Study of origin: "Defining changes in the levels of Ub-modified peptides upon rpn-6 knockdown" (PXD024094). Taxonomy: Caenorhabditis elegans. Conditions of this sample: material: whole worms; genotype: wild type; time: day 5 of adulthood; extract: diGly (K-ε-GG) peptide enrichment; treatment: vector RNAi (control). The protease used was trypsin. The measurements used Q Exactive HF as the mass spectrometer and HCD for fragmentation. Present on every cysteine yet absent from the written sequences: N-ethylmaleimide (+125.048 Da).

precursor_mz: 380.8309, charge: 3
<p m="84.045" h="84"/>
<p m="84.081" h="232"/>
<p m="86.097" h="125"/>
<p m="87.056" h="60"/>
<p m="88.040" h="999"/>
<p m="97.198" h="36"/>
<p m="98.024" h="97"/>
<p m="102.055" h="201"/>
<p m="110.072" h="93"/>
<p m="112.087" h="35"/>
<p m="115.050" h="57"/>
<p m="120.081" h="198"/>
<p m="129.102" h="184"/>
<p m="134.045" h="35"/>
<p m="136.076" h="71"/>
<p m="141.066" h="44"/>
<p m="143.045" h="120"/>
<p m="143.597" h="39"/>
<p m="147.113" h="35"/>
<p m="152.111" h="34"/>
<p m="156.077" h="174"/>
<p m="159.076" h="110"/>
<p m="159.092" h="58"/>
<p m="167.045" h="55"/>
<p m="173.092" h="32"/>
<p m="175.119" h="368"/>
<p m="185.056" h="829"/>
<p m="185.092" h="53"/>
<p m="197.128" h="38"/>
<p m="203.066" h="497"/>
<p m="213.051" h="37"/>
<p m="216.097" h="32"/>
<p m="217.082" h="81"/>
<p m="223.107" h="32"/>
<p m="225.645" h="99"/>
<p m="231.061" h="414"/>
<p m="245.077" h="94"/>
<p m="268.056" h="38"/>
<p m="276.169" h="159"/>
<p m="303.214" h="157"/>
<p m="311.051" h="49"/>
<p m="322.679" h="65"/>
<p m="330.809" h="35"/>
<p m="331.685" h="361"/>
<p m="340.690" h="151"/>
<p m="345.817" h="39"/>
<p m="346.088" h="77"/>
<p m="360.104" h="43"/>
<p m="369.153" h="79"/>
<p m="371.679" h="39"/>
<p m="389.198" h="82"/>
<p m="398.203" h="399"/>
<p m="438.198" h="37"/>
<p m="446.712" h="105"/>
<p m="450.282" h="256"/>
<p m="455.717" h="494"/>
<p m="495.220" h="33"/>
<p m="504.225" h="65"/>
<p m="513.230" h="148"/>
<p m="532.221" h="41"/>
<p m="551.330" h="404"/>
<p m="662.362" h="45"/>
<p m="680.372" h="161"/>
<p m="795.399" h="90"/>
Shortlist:
- DDDDETFKR (0.99)
Mass error: -1.9 ppm
Stretches of unproven order: none
Matched peaks: 175.119: y1, 303.214: y2, 152.111: y2(2+), 450.282: y3, 225.645: y3(2+), 551.330: y4, 276.169: y4(2+), 680.372: y5, 340.690: y5(2+), 795.399: y6, 398.203: y6(2+), 455.717: y7(2+), 513.230: y8(2+), 231.061: b2, 346.088: b3, 143.597: y2-NH3(2+), 662.362: y5-H2O, 331.685: y5-H2O(2+), 389.198: y6-H2O(2+), 446.712: y7-H2O(2+), 504.225: y8-H2O(2+), 213.051: b2-H2O, 88.040: a1, 203.066: a2, 217.082: internal-DE-CO, 245.077: internal-DE, 360.104: internal-DDE, 84.045: immonium E-H2O, 84.081: immonium K-NH3, 102.055: immonium E, 112.087: immonium R-NH3, 120.081: immonium F